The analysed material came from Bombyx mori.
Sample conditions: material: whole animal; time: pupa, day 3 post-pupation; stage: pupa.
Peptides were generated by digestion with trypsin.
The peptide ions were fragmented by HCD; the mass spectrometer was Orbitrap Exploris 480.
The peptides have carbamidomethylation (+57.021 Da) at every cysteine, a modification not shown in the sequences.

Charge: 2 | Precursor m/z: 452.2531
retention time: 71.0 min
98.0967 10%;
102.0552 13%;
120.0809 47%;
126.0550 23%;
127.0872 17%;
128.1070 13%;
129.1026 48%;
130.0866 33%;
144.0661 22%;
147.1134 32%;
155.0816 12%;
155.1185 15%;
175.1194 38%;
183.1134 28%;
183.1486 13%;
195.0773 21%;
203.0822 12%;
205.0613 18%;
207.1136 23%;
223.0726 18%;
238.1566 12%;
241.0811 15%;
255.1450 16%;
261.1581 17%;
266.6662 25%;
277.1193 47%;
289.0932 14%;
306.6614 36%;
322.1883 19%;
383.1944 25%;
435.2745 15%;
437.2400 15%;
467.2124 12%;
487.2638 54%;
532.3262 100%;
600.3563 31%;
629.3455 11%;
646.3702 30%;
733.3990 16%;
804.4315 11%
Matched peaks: 129.1026 y1-H2O | 120.0809 immonium F | 130.0866 y1-NH3 | 147.1134 y1 | 183.1134 b2 | 383.1944 b4 | 261.1581 y2 | 155.1185 a2 | 102.0552 immonium E | 98.0967 a1
Top candidate: (+26)-VGAEFLNK 75%; other 25%